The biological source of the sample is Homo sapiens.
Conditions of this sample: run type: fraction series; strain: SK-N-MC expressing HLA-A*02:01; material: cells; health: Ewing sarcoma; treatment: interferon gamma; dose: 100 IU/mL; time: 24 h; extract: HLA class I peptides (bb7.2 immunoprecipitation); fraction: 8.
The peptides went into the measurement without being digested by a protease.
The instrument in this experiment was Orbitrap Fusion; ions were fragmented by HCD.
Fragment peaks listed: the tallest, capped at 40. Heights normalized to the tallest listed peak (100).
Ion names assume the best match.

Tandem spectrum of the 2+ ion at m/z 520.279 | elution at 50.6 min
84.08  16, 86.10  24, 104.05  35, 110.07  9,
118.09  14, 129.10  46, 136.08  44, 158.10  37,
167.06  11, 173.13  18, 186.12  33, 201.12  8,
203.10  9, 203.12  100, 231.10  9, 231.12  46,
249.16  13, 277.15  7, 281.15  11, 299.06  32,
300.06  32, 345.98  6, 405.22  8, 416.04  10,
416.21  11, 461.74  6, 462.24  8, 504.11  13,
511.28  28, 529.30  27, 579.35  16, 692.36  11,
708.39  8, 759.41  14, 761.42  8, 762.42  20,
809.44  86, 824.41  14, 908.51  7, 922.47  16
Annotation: 118.09 [y1] | 281.15 [y2] | 579.35 [y5] | 708.39 [y6] | 809.44 [y7] | 405.22 [y7++] | 908.51 [y8] | 231.12 [b2] | 759.41 [b7] | 922.47 [b8] | 461.74 [b8++] | 203.12 [a2] | 511.28 [parent-H2O++] | 173.13 [internal VT-CO] | 186.12 [internal GK] | 201.12 [internal VT] | 203.10 [internal TE-CO] | 231.10 [internal TE] | 249.16 [internal IY-CO] | 277.15 [internal IY] | 416.21 [internal TEGK] | 84.08 [immonium K-NH3] | 86.10 [immonium L/I] | 104.05 [immonium M] | 136.08 [immonium Y]
Top candidate: MVTEGKIYV
Match confidence: 99%
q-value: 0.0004
Protein's organism: Homo sapiens
Observed mass: 1038.543 Da